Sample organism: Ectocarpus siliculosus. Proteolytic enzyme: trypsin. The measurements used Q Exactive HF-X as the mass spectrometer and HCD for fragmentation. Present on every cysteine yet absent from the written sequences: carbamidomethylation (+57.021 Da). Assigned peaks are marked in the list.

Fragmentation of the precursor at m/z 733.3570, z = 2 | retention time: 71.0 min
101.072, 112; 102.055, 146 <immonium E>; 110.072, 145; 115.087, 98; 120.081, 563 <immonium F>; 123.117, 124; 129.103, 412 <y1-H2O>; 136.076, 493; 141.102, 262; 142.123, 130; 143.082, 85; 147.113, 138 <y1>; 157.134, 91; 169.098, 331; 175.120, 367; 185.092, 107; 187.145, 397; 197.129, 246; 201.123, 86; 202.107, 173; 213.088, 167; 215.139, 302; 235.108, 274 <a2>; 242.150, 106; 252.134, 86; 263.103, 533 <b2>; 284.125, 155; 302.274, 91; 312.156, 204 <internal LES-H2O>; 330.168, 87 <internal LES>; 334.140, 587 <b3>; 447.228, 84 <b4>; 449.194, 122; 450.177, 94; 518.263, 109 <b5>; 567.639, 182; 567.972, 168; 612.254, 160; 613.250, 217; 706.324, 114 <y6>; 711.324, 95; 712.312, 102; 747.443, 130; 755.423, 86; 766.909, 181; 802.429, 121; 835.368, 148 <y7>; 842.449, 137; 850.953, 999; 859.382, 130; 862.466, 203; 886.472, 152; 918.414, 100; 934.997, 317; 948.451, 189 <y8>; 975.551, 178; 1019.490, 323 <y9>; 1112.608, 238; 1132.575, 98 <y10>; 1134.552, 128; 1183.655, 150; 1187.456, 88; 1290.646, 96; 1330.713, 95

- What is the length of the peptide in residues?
  13 amino acid residues.

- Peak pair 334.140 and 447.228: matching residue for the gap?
  Between the peaks lies a gap of 113.088, matching leucine or isoleucine (L/I), for which the residue mass is 113.084.

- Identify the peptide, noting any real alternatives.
  * DFAIALESDEEVK (0.99)